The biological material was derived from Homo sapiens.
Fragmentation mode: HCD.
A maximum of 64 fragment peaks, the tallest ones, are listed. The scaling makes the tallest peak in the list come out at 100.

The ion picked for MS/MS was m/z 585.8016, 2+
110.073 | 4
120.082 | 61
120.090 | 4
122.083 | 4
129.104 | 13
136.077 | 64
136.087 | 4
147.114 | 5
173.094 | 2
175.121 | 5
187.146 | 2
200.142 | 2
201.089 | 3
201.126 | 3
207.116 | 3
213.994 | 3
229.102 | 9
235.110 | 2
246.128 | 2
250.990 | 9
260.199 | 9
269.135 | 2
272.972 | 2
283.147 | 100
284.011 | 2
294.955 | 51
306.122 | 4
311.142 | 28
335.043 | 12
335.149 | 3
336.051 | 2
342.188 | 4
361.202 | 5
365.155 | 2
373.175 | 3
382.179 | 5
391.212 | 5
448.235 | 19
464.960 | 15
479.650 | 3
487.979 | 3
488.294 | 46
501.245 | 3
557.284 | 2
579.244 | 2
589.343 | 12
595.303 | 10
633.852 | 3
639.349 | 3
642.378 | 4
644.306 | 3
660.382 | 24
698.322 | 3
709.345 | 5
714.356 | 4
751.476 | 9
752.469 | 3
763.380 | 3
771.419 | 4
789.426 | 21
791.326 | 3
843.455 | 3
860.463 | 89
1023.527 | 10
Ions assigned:
ion	m/z
imm F	120.08
y1-H2O	129.10
imm Y	136.08
y1	147.11
AT internal	173.09
AE internal	201.09
YA-CO internal	207.12
PM internal	229.10
YA internal	235.11
y2	260.20
a2	283.15
b2	311.14
PML internal	342.19
AEAT internal	373.18
b3	382.18
y4	488.29
y5	589.34
y6	660.38
y7-H2O	771.42
y7	789.43
y8	860.46
y9	1023.53
Best hit: FYAEATPMLK
P(correct): 99%
Formula: C55H83N11O15S
Calculated monoisotopic mass: 1169.5791 Da
Matched intensity: 69%
Bonds covered: 8 of 9